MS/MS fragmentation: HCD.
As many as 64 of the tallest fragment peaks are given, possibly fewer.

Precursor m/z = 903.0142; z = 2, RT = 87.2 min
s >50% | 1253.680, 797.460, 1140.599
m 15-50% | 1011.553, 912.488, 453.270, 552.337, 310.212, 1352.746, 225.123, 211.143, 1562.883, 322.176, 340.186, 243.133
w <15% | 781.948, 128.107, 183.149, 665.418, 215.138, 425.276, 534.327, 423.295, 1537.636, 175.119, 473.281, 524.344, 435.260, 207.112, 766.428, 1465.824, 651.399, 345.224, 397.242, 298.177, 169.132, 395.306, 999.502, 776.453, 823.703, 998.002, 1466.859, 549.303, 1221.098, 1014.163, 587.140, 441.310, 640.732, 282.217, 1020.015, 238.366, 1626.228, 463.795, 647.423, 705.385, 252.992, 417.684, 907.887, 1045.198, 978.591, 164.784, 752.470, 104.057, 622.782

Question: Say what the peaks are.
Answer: 128.11 (a1); 175.12 (y1); 183.15 (internal-PL-CO); 211.14 (internal-PL); 215.14 (a2); 225.12 (b2-H2O); 243.13 (b2); 298.18 (internal-SPL); 310.21 (internal-PLV); 322.18 (b3-H2O); 340.19 (b3); 345.22 (y3); 397.24 (internal-SPLV); 423.30 (internal-PLVL); 425.28 (a4); 435.26 (b4-H2O); 453.27 (b4); 473.28 (y4); 524.34 (a5); 534.33 (b5-H2O); 552.34 (b5); 665.42 (b6); 776.45 (b7-H2O); 781.95 (y14++); 797.46 (y7); 912.49 (y8); 1011.55 (y9); 1140.60 (y10); 1253.68 (y11); 1352.75 (y12); 1465.82 (y13); 1562.88 (y14)

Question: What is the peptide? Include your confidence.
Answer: [Acetyl]-LSPLVLEVDPNIQAVR
Confidence: 99%
Competing matches: none close

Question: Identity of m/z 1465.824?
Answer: m/z 1465.824 = y13; the last 13 residues (LVLEVDPNIQAVR), charge 1+.

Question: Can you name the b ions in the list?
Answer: b2, b3, b4, b5 and b6.

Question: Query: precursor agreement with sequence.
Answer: m/z (calc) = 903.0120; error = +2.4 ppm.